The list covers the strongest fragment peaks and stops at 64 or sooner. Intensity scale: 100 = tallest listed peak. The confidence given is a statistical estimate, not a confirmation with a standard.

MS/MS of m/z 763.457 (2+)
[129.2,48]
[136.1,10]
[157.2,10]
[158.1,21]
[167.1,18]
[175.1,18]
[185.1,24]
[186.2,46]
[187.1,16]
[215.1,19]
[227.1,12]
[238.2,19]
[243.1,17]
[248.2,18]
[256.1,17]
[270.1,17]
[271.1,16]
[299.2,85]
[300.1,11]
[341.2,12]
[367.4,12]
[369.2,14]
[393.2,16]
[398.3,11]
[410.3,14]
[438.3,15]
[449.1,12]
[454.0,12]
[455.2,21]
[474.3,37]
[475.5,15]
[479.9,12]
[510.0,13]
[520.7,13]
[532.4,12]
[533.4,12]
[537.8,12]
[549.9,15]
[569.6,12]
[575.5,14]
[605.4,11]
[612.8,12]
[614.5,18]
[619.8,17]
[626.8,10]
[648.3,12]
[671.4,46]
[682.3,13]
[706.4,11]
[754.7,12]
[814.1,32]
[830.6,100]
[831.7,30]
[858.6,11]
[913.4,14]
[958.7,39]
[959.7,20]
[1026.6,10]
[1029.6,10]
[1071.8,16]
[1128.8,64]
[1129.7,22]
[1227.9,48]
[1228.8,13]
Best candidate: NALVGIKPTVGLTSR (0.99)
Modified residues: none
Chemical formula: C67H120N20O20
Calculated monoisotopic mass: 1524.8988 Da
Intensity explained: 51%
Cleavages seen: 8 of 14
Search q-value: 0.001
Protein: Amidase domain-containing protein (FOXG_11632, A0A0J9WR52)
Species: Fusarium oxysporum
Precursor neutral mass: 1524.899 Da
Peaks accounted for: 830.6 is y8, 299.2 is b3, 1128.8 is y11, 1227.9 is y12, 671.4 is y13^2, 186.2 is b2, 958.7 is y9, 831.7 is y8 13C, 1129.7 is y11 13C, 158.1 is a2 or y1-17, 455.2 is b5, 959.7 is y9 13C, 175.1 is y1, 614.5 is y6-18 or y12^2, 1071.8 is y10, 438.3 is b5-17, 1228.8 is y12 13C, 754.7 is parent-18^2, 367.4 is y7^2, 479.9 is y9^2, 398.3 is b4, 157.2 is y1-18

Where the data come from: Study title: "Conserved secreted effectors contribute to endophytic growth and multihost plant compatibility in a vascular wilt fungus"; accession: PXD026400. This one is from Fusarium oxysporum f. sp. lycopersici 4287. Conditions of this sample: strain: 4287; extract: secreted proteins, 3 kDa cutoff concentrate, in-gel trypsin digest. The protein sample was treated with trypsin for digestion. Instrument: LTQ Orbitrap Elite. Fragment m/z values are accurate only to about 0.5.